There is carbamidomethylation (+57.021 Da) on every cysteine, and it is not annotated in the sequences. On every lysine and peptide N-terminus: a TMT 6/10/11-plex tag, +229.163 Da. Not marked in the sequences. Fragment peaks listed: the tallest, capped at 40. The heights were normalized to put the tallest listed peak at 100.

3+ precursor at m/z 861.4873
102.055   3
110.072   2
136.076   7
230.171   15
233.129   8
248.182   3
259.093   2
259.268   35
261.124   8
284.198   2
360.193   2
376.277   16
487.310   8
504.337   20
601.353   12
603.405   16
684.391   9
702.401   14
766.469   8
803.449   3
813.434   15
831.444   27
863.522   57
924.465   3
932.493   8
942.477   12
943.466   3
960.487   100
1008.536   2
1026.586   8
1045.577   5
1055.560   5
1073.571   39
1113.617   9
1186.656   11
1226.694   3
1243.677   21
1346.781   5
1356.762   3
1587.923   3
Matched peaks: 102.055 is imm E, 136.076 is imm Y, 230.171 is intact tag, 233.129 is internal YP-CO, 259.093 is internal EE, 261.124 is internal YP, 284.198 is internal ILG, 360.193 is internal PYV, 376.277 is y1, 487.310 is b3, 504.337 is y2, 601.353 is b4, 603.405 is y3, 684.391 is b5-H2O, 702.401 is b5, 766.469 is y4, 803.449 is a6, 813.434 is b6-H2O, 831.444 is b6, 863.522 is y5, 932.493 is a7, 942.477 is b7-H2O, 943.466 is b7-NH3, 960.487 is b7, 1026.586 is y6, 1045.577 is a8, 1055.560 is b8-H2O, 1073.571 is b8, 1113.617 is y7, 1186.656 is b9, 1226.694 is y8, 1243.677 is b10, 1356.762 is b11
Suggested sequence: SGLNTEEILGLLSYPYVQK (99%)
Mods: only the fixed ones; Chemical formula: C113[13C]8H194N24[15N]2O35; Calculated mass: 2581.4409 Da; Intensity explained: 90%; Cleavages seen: 16 of 18; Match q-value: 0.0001; Protein: Spore germination lipase LipC (lipC, P42969); Protein positions: 49-67; Taxon: Bacillus subtilis; Order not fixed by the main ion series: S1-L3

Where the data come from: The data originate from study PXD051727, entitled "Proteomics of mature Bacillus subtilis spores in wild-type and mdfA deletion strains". Source species: Bacillus subtilis PY79. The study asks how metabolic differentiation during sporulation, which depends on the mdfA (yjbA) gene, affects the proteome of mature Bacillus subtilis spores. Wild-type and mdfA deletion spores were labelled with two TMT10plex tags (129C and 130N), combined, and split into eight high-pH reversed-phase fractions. The sample: strain: PY79; material: mature spores; extract: high pH reversed-phase peptide fraction; fraction: 6. Enzyme: trypsin. Spectra were acquired on Orbitrap Fusion.